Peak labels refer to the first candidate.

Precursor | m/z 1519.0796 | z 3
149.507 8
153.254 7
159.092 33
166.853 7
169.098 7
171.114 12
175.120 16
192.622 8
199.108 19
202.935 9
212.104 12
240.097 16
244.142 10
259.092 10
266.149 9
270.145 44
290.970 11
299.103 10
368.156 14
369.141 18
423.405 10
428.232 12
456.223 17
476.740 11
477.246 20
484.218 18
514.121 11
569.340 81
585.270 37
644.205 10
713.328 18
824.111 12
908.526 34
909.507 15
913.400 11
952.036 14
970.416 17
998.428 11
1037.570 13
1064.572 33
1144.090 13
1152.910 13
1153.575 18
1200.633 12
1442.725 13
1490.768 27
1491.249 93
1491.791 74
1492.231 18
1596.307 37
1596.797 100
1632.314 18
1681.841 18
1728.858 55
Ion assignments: 175.120 is y1 +R; 569.340 is y5; 908.526 is y8 +PLE; 1037.570 is y9 +E; 1064.572 is y18^2; 1490.768 is y26^2; 1596.307 is y28^2 +PN; 1728.858 is y31^2 +PPA; 199.108 is b2 +TP; 270.145 is b3 +A; 456.223 is b4 +W; 585.270 is b5 +E; 713.328 is b6 +Q; 970.416 is b8 +QE; 171.114 is a2; 428.232 is a4; 169.098 is internal-PA; 212.104 is internal-PN; 259.092 is internal-EE; 266.149 is internal-PPA; 477.246 is internal-PPAPN; 484.218 is internal-PAWE; 159.092 is Imm-W; 1596.797 is y28^2 isotope
Shortlist:
1. TPAWEQQEEPPAPNPPEEELSAPEQRPLQLEEPLEPSPLR	90%
Mods: none
Elemental formula: C201H308N52O69
Explained intensity: 57%
Protein: Apolipoprotein B receptor (APOBR, Q0VD83)
Organism: Homo sapiens
Measured neutral mass: 4554.217 Da
Residues whose order the peaks leave open: T1-P2, Q7-E8, P10-A12, P13-N14, P15-A22, P23-E31, P33-E35, P36-L39

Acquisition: Species sampled: Homo sapiens. Sample conditions: material: primary macrophages; treatment: uninfected; time: 6 h; extract: phosphopeptide enrichment (iron affinity); method: Q Exactive positive DDA top10 HCD, 110 min gradient. Proteins were subjected to digestion with trypsin. Dissociation method: HCD.